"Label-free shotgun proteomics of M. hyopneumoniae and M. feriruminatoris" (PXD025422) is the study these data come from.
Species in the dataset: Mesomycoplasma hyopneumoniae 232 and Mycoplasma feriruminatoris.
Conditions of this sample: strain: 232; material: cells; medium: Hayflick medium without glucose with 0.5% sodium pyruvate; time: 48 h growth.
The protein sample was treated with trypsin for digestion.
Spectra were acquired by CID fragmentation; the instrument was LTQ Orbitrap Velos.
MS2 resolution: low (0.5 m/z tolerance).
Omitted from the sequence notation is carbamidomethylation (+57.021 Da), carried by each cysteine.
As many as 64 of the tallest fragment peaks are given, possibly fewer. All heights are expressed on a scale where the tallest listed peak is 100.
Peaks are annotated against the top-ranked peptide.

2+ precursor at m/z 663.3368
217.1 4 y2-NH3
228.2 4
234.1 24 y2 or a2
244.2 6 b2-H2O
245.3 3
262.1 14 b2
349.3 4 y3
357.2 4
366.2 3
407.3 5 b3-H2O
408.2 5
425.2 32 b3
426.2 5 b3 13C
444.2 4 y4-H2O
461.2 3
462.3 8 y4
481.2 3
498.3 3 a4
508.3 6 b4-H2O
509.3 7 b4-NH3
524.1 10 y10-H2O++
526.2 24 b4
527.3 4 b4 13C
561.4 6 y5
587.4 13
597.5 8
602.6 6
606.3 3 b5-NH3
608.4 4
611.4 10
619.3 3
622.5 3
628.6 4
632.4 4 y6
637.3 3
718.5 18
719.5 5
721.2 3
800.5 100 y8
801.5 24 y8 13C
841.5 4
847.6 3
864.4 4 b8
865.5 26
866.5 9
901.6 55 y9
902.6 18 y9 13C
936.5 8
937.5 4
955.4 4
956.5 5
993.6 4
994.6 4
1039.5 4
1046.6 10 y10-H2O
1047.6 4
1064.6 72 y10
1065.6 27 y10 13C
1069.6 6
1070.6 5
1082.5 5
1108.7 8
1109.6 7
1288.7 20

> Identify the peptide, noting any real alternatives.
NFYTPAAVIDSK
Confidence in the match: 0.90

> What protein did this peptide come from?
DUF1410 domain-containing protein (mhp447, Q600K8, Mesomycoplasma hyopneumoniae), residues 395 to 406.

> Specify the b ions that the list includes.
b2, b3, b4 and b8.